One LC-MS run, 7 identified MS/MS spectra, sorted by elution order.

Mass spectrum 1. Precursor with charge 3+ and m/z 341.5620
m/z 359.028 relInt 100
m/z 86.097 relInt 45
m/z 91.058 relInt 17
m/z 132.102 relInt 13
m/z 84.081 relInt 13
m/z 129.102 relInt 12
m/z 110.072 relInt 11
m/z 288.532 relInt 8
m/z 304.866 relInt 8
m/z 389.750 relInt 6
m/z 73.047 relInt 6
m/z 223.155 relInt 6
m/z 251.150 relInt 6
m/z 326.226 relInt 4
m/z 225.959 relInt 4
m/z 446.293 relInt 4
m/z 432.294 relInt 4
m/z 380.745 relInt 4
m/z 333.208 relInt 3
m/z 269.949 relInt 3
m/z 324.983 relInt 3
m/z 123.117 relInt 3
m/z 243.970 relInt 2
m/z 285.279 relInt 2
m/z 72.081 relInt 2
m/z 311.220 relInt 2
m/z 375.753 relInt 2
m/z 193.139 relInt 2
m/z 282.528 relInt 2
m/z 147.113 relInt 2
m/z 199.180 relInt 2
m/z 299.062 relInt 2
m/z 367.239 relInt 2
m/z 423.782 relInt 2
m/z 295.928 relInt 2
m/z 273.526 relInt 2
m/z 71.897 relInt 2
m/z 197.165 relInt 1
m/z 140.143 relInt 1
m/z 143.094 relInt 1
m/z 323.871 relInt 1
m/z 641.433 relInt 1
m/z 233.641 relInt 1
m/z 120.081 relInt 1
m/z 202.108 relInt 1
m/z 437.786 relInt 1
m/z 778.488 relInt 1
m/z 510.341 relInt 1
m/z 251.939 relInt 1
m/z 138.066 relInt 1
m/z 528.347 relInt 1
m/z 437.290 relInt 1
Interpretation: HIKSAKLLI (confidence 95%)
Elemental formula: C48H87N13O11; From protein: Utrophin (UTRN, P46939); Position in protein: 1743-1751; Order taken from the database: H1-I2, K3-S4, A5-K6
Assignments: 84.081 = imm(K-NH3), 86.097 = imm(L/I), 110.072 = imm(H), 132.102 = y1, 223.155 = a2, 233.641 = b4++, 251.150 = b2, 333.208 = b6++, 380.745 = b7-H2O++, 389.750 = b7++, 437.290 = b8-H2O++, 446.293 = b8++, 778.488 = b7

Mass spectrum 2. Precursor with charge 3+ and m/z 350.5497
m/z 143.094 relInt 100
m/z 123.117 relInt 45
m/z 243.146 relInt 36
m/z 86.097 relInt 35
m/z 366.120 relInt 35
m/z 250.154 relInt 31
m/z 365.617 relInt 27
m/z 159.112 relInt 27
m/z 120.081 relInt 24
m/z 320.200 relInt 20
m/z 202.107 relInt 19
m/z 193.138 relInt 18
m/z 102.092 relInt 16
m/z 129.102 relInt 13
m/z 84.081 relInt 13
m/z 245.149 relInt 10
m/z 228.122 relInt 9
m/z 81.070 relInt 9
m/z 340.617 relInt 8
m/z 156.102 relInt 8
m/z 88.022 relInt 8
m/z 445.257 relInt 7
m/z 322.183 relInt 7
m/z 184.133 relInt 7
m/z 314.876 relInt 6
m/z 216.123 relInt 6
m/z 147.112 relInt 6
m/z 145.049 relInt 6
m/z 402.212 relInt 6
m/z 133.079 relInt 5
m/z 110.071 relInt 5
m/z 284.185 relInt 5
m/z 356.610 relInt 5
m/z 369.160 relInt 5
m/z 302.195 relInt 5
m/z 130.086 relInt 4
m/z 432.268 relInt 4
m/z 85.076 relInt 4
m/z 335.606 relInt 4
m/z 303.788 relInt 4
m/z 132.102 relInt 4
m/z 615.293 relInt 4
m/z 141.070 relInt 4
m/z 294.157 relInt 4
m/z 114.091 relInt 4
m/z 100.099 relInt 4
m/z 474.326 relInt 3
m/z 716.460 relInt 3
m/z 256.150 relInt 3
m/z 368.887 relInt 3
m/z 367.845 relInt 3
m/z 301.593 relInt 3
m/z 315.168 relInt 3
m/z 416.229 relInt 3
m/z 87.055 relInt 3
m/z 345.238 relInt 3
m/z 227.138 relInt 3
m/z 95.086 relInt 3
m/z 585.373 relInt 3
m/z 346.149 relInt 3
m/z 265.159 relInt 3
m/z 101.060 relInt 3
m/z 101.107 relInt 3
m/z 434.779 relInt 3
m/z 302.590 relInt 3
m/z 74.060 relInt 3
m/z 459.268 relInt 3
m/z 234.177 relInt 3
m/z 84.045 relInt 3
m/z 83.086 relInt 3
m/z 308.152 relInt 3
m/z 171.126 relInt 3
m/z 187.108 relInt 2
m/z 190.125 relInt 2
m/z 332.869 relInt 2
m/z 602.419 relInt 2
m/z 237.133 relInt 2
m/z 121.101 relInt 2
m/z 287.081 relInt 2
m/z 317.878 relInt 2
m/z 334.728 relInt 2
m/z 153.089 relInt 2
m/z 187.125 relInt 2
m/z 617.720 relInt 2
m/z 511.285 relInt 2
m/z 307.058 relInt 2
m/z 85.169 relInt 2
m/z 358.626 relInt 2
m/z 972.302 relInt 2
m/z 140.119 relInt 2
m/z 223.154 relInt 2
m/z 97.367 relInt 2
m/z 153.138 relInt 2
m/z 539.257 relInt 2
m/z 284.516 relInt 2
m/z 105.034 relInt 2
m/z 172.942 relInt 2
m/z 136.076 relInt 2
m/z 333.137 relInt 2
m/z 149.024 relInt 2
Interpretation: SVFNKTLLK (confidence 95%)
Elemental formula: C49H84N12O13; From protein: Phospholipase B-like 1 (PLBD1, Q6P4A8); Position in protein: 305-313; Order taken from the database: S1-V2, T6-L8
Assignments: 74.060 = y1++, 84.081 = imm(K-NH3), 86.097 = imm(L/I), 87.055 = imm(N), 101.107 = imm(K), 120.081 = imm(F), 129.102 = y1-H2O, 130.086 = y1-NH3, 147.112 = y1, 159.112 = a2, 187.108 = b2, 432.268 = y7++, 474.326 = y4, 602.419 = y5, 716.460 = y6

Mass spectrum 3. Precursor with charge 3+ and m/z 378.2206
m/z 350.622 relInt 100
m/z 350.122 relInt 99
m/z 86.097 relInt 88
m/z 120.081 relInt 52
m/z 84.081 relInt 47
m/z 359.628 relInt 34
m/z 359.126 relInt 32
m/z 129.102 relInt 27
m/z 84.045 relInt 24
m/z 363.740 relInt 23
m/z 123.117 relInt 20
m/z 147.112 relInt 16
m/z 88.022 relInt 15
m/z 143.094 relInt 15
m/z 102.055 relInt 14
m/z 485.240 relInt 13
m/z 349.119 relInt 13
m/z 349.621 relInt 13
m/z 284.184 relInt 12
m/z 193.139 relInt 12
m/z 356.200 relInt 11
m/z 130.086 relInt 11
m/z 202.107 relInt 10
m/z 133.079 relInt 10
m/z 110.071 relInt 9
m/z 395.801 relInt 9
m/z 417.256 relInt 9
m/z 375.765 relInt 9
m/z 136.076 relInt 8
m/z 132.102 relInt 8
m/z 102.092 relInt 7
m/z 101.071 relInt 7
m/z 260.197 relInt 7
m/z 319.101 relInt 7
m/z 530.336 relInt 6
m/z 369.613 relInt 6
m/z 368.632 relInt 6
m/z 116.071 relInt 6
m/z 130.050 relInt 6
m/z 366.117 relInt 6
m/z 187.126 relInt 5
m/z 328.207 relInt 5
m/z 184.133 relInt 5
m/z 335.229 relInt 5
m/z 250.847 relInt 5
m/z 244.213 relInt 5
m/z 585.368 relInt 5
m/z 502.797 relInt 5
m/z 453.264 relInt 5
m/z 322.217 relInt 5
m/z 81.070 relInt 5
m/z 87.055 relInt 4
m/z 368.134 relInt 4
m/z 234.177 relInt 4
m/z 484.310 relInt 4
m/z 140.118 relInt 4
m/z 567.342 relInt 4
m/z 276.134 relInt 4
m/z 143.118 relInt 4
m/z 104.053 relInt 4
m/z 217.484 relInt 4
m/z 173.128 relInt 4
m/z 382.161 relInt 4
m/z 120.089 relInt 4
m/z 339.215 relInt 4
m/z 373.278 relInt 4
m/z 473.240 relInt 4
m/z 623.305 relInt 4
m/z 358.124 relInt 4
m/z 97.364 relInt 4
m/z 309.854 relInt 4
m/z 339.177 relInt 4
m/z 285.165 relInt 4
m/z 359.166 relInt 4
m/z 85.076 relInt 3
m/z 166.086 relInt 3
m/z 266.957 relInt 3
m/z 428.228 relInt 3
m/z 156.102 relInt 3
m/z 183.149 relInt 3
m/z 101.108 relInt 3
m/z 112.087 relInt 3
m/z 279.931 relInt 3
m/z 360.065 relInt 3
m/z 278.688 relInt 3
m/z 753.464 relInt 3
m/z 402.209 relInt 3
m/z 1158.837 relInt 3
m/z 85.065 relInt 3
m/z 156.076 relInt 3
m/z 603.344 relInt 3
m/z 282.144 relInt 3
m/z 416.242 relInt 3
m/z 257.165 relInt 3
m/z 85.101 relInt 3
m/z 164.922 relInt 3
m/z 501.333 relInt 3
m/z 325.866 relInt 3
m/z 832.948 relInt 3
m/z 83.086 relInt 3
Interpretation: RQAEFQILK (confidence 99%)
Elemental formula: C51H85N15O14; From protein: MORC family CW-type zinc finger protein 4 (MORC4, Q8TE76); Position in protein: 835-843; Order taken from the database: R1-Q2
Assignments: 84.045 = imm(E-H2O), 84.081 = imm(K-NH3), 86.097 = imm(L/I), 101.071 = imm(Q), 101.108 = imm(K), 102.055 = imm(E), 112.087 = imm(R-NH3), 120.081 = imm(F), 129.102 = y1-H2O, 130.086 = y1-NH3, 147.112 = y1, 260.197 = y2, 285.165 = b2, 328.207 = a3, 339.177 = b3-NH3, 356.200 = b3, 373.278 = y3, 416.242 = y7-NH3++, 428.228 = b7-H2O++, 484.310 = y4-NH3, 485.240 = b4, 501.333 = y4

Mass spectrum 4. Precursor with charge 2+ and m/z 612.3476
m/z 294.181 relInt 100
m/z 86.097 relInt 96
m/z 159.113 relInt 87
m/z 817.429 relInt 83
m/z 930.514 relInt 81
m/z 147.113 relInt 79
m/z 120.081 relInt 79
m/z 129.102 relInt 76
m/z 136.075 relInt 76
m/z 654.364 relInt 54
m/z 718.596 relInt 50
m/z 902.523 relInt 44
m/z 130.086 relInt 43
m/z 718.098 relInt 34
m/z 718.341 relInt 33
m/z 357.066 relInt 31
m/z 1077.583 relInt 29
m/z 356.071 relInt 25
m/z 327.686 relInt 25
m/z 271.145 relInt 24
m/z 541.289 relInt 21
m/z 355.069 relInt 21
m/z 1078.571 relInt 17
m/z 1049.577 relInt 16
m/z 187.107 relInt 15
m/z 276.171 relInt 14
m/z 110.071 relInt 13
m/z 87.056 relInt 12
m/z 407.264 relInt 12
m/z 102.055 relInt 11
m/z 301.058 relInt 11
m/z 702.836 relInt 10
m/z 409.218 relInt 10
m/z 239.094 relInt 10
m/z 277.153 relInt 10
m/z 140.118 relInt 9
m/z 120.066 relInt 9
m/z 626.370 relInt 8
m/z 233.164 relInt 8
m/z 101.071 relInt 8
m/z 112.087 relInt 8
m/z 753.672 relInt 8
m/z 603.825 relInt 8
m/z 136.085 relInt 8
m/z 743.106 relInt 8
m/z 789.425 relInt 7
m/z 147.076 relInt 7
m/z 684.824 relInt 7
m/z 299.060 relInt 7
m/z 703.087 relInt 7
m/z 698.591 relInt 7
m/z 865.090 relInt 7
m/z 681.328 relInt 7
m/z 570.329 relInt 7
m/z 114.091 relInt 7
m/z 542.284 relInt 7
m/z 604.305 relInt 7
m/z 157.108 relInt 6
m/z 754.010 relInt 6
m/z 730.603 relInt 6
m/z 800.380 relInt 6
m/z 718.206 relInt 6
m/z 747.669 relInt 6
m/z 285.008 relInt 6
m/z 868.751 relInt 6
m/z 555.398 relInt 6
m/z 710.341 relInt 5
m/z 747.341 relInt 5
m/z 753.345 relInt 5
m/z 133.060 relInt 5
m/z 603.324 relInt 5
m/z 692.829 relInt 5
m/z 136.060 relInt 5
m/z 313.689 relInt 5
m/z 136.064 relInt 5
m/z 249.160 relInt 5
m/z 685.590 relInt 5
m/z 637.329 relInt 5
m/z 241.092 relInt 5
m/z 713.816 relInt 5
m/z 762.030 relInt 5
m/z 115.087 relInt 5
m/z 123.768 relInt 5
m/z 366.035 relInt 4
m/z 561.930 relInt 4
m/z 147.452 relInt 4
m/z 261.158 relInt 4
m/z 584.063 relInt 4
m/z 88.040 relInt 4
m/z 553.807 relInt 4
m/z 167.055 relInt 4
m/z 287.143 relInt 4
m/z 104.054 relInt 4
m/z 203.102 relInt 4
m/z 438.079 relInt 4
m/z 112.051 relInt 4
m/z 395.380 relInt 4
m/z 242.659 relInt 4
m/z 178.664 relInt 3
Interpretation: RQQQLYIFK (confidence 98%)
Elemental formula: C57H90N16O14; From protein: Matrix metalloproteinase-28 (MMP28, Q9H239); Position in protein: 335-343; Order taken from the database: R1-Q4
Assignments: 86.097 = imm(L/I), 101.071 = imm(Q), 112.087 = imm(R-NH3), 120.081 = imm(F), 129.102 = y1-H2O, 130.086 = y1-NH3, 136.075 = imm(Y), 147.113 = y1, 233.164 = IF-CO internal, 261.158 = IF internal, 271.145 = b4++, 276.171 = y2-H2O, 277.153 = y2-NH3, 294.181 = y2, 327.686 = b5++, 407.264 = y3, 409.218 = b6++, 570.329 = y4, 626.370 = a5, 654.364 = b5, 817.429 = b6, 902.523 = a7, 930.514 = b7, 1077.583 = b8

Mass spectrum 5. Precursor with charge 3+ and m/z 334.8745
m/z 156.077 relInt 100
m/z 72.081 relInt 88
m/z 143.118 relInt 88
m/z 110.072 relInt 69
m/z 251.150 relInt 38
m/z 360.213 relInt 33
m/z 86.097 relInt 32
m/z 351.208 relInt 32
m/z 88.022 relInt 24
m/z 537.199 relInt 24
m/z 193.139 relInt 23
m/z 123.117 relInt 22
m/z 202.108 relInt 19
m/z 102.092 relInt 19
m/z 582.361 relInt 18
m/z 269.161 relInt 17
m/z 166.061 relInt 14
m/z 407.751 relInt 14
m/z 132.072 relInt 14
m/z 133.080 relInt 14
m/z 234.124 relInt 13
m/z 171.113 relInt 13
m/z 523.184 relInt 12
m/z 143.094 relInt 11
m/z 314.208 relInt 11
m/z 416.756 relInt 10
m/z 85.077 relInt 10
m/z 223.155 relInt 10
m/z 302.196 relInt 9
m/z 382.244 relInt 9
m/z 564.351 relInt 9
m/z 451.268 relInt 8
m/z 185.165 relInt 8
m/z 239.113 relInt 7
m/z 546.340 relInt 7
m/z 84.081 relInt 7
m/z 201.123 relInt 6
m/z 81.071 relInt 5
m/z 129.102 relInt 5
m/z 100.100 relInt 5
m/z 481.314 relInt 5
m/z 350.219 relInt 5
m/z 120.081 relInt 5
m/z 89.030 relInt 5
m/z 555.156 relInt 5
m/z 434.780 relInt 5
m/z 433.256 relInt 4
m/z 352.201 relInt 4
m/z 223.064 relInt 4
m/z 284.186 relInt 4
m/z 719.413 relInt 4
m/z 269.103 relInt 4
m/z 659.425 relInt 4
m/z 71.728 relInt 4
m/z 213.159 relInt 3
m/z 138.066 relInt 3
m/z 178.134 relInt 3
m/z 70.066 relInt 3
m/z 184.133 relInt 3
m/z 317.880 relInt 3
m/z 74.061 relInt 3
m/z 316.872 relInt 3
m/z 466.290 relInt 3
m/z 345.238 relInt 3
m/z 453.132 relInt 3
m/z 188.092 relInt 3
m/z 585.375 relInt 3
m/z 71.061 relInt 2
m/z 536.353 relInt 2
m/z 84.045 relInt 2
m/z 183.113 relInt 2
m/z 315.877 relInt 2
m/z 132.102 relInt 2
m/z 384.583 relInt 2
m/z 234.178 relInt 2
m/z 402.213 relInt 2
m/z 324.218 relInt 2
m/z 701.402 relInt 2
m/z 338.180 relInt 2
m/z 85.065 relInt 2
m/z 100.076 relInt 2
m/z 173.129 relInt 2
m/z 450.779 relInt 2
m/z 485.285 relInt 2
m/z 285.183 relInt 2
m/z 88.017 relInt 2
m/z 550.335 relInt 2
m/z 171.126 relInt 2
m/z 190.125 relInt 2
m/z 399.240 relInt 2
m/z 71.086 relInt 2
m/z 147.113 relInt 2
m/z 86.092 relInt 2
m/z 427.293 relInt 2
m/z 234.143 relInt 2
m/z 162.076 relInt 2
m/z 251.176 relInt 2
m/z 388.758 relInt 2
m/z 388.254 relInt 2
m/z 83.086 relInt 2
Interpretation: AVLHTVLLH (confidence 99%)
Elemental formula: C47H79N13O11; From protein: Autophagy-related protein 101 (ATG101, Q9BSB4); Position in protein: 23-31; Order taken from the database: none
Assignments: 72.081 = imm(V), 74.061 = imm(T), 86.097 = imm(L/I), 110.072 = imm(H), 138.066 = y1-H2O, 143.118 = a2, 156.077 = y1, 171.113 = b2, 173.129 = TV-CO internal, 183.113 = TV-H2O internal, 185.165 = VL-CO internal, 201.123 = TV internal, 213.159 = VL internal, 239.113 = HT internal, 251.150 = y2-H2O, 269.161 = y2, 314.208 = TVL internal, 338.180 = HTV internal, 350.219 = VLH internal, 351.208 = y6-H2O++, 352.201 = LHT internal, 360.213 = y6++, 382.244 = y3, 407.751 = y7-H2O++, 416.756 = y7++, 427.293 = TVLL internal, 451.268 = VLHT internal, 466.290 = y8++, 481.314 = y4, 564.351 = y5-H2O, 582.361 = y5

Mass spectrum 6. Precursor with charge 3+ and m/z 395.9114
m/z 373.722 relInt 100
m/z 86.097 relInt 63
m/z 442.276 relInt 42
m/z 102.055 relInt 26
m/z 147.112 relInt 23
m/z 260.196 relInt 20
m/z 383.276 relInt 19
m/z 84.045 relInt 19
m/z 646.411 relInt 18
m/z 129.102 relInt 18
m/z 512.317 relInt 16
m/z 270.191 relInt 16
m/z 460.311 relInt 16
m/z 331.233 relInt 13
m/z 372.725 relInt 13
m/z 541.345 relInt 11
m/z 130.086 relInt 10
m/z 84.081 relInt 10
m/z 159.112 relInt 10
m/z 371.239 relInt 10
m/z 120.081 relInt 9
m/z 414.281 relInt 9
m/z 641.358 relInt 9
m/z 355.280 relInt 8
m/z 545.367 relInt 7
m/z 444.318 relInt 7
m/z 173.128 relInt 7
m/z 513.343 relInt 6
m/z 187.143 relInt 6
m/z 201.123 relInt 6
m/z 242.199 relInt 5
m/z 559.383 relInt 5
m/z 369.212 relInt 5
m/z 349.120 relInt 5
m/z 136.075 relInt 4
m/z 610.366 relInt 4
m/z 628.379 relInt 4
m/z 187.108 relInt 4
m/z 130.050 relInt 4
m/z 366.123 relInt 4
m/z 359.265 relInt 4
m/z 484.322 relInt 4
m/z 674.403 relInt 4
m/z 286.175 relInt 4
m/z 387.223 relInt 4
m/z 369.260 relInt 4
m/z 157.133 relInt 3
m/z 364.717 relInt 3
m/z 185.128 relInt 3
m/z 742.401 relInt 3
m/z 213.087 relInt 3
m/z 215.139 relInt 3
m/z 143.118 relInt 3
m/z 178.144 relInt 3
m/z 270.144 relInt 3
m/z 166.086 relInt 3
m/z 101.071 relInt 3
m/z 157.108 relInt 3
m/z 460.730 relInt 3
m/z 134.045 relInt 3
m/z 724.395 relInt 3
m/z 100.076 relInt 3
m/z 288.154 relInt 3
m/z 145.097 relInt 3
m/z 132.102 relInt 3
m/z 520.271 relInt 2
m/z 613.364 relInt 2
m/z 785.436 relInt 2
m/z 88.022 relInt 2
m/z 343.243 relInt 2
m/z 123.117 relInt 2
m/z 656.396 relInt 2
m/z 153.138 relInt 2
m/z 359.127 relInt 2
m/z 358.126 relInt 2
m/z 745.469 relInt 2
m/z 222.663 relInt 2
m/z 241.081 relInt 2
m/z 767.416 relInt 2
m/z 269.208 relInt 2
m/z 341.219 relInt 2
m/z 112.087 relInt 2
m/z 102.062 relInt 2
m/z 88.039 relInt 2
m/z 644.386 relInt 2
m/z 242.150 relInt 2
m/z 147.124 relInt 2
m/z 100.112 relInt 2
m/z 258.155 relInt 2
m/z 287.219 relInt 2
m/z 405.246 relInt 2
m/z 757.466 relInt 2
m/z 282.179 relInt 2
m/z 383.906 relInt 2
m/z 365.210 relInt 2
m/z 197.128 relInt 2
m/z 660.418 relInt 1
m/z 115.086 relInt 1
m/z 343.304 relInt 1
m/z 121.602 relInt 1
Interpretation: RIIEETLALK (confidence 99%)
Elemental formula: C53H96N14O16; From protein: Actin-related protein 2/3 complex subunit 2 (ARPC2, O15144); Position in protein: 9-18; Order taken from the database: R1-I2
Assignments: 84.045 = imm(E-H2O), 84.081 = imm(K-NH3), 86.097 = imm(L/I), 102.055 = imm(E), 112.087 = imm(R-NH3), 129.102 = y1-H2O, 130.086 = y1-NH3, 147.112 = y1, 222.663 = y4++, 242.199 = a2, 260.196 = y2, 270.191 = b2, 286.175 = TLA internal, 331.233 = y3, 355.280 = a3, 383.276 = b3, 444.318 = y4, 484.322 = a4, 512.317 = b4, 545.367 = y5, 613.364 = a5, 641.358 = b5, 656.396 = y6-H2O, 674.403 = y6, 724.395 = b6-H2O, 742.401 = b6, 785.436 = y7-H2O

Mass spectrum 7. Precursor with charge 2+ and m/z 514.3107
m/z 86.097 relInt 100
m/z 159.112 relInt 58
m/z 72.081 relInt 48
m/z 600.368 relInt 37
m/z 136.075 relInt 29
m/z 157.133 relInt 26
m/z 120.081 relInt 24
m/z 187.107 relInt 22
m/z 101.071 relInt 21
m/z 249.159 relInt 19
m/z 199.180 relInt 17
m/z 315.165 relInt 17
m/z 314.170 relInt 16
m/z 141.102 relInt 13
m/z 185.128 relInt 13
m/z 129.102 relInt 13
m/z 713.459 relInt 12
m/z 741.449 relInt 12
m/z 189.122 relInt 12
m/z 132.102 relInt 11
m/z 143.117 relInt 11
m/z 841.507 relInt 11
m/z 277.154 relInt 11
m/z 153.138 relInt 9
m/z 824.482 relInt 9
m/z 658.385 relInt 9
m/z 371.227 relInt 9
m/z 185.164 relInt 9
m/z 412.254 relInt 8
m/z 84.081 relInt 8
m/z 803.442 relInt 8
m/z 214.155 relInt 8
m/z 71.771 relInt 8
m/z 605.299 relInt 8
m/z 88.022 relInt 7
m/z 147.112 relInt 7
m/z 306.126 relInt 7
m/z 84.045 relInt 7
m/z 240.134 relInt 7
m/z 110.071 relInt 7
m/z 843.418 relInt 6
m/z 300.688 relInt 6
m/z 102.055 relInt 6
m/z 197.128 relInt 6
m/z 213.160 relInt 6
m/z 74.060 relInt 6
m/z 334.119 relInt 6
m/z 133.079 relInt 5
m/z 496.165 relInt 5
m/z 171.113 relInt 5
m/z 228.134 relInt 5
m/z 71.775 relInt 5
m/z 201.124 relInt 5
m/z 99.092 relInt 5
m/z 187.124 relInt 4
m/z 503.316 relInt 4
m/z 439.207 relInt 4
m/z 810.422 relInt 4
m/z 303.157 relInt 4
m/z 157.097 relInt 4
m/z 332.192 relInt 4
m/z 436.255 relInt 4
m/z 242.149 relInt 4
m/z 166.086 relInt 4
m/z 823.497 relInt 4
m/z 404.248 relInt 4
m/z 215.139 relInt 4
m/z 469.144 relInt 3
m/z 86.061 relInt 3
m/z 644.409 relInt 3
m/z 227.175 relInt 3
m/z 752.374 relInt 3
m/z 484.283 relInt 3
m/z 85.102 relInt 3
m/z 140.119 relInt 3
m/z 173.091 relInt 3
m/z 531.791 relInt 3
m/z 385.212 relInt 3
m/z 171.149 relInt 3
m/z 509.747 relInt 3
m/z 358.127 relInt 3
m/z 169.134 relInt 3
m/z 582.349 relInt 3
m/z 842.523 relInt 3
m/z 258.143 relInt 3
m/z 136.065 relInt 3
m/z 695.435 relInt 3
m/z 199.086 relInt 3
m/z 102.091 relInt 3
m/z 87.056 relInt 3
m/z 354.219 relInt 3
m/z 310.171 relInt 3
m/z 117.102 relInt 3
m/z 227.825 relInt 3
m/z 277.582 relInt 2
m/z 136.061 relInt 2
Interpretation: SVQLPVGSLK (confidence 99%)
Elemental formula: C46H82N12O14; From protein: Myocardin-related transcription factor B (MRTFB, Q9ULH7); Position in protein: 727-736; Order taken from the database: S1-V2, G7-L9
Assignments: 72.081 = imm(V), 84.045 = imm(Q-NH3), 84.081 = imm(K-NH3), 86.097 = imm(L/I), 101.071 = imm(Q), 129.102 = y1-H2O, 147.112 = y1, 159.112 = a2, 187.107 = b2, 240.134 = GSL-H2O internal, 258.143 = GSL internal, 300.688 = y6++, 315.165 = b3, 404.248 = y4, 412.254 = y8-H2O++, 503.316 = y5, 600.368 = y6, 695.435 = y7-H2O, 713.459 = y7, 823.497 = y8-H2O, 824.482 = y8-NH3, 841.507 = y8

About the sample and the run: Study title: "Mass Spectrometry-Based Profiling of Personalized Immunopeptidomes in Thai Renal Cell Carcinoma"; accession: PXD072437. Material from Homo sapiens was analysed. Which protease was used? None; the peptides were measured undigested. Mass spectrometer: Q Exactive HF.